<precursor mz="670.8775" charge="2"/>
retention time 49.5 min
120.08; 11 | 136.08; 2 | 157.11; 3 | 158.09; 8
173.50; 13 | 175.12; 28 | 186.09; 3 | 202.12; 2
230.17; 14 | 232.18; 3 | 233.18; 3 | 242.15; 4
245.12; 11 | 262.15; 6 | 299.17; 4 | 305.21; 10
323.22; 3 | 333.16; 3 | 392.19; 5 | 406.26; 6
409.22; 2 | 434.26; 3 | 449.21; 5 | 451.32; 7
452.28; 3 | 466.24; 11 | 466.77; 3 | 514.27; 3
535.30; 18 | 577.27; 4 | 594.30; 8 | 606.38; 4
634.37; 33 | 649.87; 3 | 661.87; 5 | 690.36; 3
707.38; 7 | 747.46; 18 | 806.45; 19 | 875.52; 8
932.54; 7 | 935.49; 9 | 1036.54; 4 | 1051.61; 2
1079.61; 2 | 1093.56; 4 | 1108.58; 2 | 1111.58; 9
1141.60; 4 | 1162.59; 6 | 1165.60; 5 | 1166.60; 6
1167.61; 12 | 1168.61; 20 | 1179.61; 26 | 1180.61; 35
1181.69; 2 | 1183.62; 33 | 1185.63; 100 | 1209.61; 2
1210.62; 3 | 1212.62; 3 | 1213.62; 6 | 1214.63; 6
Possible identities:
* (tmtpro)-TEVLQGFSR (confident)
Modifications: a TMTpro tag on the N-terminus
Error: -1.2 ppm
Matched intensity: 42%
From protein: Rap1 GTPase-activating protein (Rap1gap, A0A8I5ZN32)
Precursor neutral mass: 1339.740 Da
Residues whose order the peaks leave open: none
Interpreted peaks: 175.12 y1 | 262.15 y2 | 409.22 y3 | 466.24 y4 | 594.30 y5 | 707.38 y6 | 806.45 y7 | 935.49 y8 | 406.26 b1 | 535.30 b2 | 634.37 b3 | 747.46 b4 | 875.52 b5 | 932.54 b6 | 1079.61 b7 | 157.11 y1-H2O | 158.09 y1-NH3 | 245.12 y2-NH3 | 392.19 y3-NH3 | 449.21 y4-NH3 | 577.27 y5-NH3 | 690.36 y6-NH3 | 606.38 a3 | 1051.61 a7 | 661.87 p-H2O 2+ | 299.17 LQG internal | 333.16 QGF internal | 120.08 Imm-F | 305.21 tag ion

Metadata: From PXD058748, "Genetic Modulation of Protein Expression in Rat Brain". Source organism: Rattus norvegicus. Experimental condition: material: whole brain. Proteins were cut into peptides with trypsin. The peptide ions were fragmented by HCD; the mass spectrometer was Orbitrap Fusion.